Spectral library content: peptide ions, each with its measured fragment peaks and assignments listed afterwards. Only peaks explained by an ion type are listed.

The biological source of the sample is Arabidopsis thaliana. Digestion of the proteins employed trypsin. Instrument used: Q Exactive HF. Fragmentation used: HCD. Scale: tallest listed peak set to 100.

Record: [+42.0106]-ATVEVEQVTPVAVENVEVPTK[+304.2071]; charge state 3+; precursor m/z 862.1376
[102.055,3] [immonium E]
[169.133,6] [int. PV-CO]
[171.113,5] [int. VA]
[173.128,4] [int. TV-CO]
[183.113,3] [int. TV-H2O]
[197.092,8] [b2-H2O]
[197.128,6] [int. PV]
[201.123,9] [int. TV]
[214.118,3] [int. NV]
[215.102,15] [b2]
[229.118,15] [int. VE]
[240.098,3] [int. EQ-H2O]
[244.093,3] [int. EN]
[258.108,4] [int. EQ]
[268.165,20] [int. PVA]
[286.175,8] [a3]
[296.160,28] [b3-H2O]
[298.175,3] [int. VTP]
[305.213,3] [intact tag]
[312.154,2] [int. TVE-H2O]
[314.170,39] [b3]
[325.213,9] [y3^2+]
[330.165,10] [int. TVE]
[343.161,5] [int. VEN]
[357.176,4] [int. VEQ]
[358.159,2] [int. EVE]
[367.233,6] [int. PVAV]
[369.213,7] [int. TPVA]
[425.202,5] [b4-H2O]
[443.212,49] [b4]
[451.319,21] [y1]
[496.276,6] [int. PVAVE]
[542.281,19] [b5]
[552.367,12] [y2]
[610.318,5] [int. PVAVEN]
[631.409,3] [y3-H2O]
[649.419,100] [y3]
[671.324,6] [b6]
[748.487,12] [y4]
[877.529,9] [y5]
[898.448,3] [b8]
How sure: near certain, 99%

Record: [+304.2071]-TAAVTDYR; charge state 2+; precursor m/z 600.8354
[112.087,5] [immonium R-NH3]
[136.076,13] [immonium Y]
[158.092,7] [y1-NH3]
[175.119,27] [y1]
[305.214,6] [intact tag]
[321.156,8] [y2-NH3]
[338.182,100] [y2]
[406.262,5] [b1]
[436.182,2] [y3-NH3]
[453.210,2] [y3]
[477.299,4] [b2]
[520.340,2] [a3]
[548.336,14] [b3]
[647.405,6] [b4]
[795.396,2] [y7]
[863.479,13] [b6]
How sure: very likely, 90%